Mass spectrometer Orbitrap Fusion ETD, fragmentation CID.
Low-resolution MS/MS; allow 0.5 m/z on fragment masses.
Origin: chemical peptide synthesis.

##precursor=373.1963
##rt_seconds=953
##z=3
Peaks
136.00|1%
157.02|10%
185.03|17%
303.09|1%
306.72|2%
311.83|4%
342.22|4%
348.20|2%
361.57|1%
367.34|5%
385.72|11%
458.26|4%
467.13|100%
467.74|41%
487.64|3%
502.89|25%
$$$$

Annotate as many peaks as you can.
imm(Y) at 136.00, y1-H2O or a2 at 157.02, b2 at 185.03, y6 2+ at 306.72, y9 3+ at 311.83, y7 2+ at 342.22, b3 at 348.20, parent-H2O 3+ at 367.34, y8 2+ at 385.72, y9-H2O 2+ at 458.26, y9 2+ at 467.13, y10 2+ at 502.89

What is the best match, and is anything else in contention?
LAYSAAAAHSR
Confidence: 99%

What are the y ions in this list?
y6, y7, y8, y9 and y10.

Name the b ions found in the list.
b2 and b3.

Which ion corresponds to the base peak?
The identity of the m/z 467.13 peak is y9 2+: the last 9 residues (YSAAAAHSR), charge 2+.

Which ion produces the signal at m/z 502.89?
Peak m/z 502.89 -> y10 2+: the last 10 residues (AYSAAAAHSR), charge 2+.